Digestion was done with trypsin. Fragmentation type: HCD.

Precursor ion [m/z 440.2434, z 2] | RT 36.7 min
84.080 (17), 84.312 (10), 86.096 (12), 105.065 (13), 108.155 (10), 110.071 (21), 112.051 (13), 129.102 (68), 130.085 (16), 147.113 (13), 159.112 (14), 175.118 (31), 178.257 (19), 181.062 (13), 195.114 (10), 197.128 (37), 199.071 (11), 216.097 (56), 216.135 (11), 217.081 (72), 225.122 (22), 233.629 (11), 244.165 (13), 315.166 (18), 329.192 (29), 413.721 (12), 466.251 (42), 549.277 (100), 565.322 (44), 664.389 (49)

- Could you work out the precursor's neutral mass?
  878.472 Da = 2 × (m/z − 1.00728).

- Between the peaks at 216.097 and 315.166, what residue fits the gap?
  The spacing comes out at 99.069. That corresponds to valine (V), residue mass 99.068.

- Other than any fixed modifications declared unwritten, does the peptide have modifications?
  No, none.

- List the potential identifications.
  SQVVHGPR
How sure: 0.99

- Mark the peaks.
  y1 (175.12); y3 (329.19); y4 (466.25); y4++ (233.63); y5 (565.32); y6 (664.39); b2 (216.10); b3 (315.17); b2-NH3 (199.07); H immonium (110.07)

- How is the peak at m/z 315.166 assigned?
  The peak at m/z 315.166 is assigned to b3, which represents the first 3 residues (SQV), charge 1+.